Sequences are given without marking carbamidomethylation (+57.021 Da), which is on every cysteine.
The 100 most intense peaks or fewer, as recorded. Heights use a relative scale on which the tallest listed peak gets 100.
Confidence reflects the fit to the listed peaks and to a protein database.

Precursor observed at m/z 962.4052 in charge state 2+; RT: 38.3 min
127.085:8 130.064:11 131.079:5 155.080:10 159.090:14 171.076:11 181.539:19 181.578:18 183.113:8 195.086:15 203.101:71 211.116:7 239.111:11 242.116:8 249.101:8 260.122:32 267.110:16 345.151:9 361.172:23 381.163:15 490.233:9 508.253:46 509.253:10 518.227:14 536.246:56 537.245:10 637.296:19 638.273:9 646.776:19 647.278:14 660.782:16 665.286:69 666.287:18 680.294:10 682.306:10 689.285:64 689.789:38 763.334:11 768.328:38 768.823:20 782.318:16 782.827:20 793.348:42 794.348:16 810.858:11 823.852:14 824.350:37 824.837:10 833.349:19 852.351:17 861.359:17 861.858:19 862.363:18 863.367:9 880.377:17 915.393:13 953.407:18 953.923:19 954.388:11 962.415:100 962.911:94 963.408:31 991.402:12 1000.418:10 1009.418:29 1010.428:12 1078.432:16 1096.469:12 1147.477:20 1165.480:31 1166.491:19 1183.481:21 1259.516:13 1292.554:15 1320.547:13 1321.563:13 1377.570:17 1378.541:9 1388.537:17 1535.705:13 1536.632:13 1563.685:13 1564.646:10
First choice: [-17.0265]-QVSTHEQSESSHGWTGPS
Certainty: 0.99
Modifications: cyclisation to pyroglutamate on the N-terminus
Chemical formula: C80H114N24O32
Theoretical neutral mass: 1922.8031 Da
Protein match: Filaggrin (FLG, P20930)
Neutral mass: 1922.796 Da
Residues the ladder does not order: Q1-H5, P17-S18
Assignments: y2 (203.101) | b6 (665.286) | b13^2+ (689.285) | b5 (536.246) | a5 (508.253) | b7 (793.348) | b13^2+ isotope (689.789) | b15-NH3^2+ (824.350) | y3 (260.122) | b11-H2O (1165.480) | b9 (1009.418) | y4 (361.172) | b11 (1183.481) | b14^2+ isotope (782.827) | b11-H2O isotope (1166.491) | a6 (637.296) | b16^2+ isotope (861.858) | b6 isotope (666.287) | b16^2+ 2nd isotope (862.363) | parent-H2O^2+ (953.407) | b13 (1377.570) | b16^2+ (861.359) | b8 (880.377) | b16-H2O^2+ (852.351) | HE internal (267.110) | b7 isotope (794.348) | b10-H2O (1078.432) | b14^2+ (782.318) | b12^2+ (660.782) | a12 (1292.554) | HGW internal (381.163) | HG internal (195.086) | b5-H2O (518.227) | b15-H2O^2+ (823.852) | immonium W (159.090) | b12 (1320.547) | y9 (915.393) | y12 (1259.516) | b9 isotope (1010.428) | b10 (1096.469) | b9-H2O (991.402) | TH internal (239.111) | GP internal (155.080) | b13-H2O^2+ (680.294) | b5 isotope (537.245) | a5 isotope (509.253) | a2 (183.113) | GP-CO internal (127.085) | y3-H2O (242.116)

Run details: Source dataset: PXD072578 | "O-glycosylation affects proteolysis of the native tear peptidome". organism=Homo sapiens. Take into account that no protease digestion was applied to these peptides. For these measurements the instrument was Orbitrap Eclipse and fragmentation was done by HCD.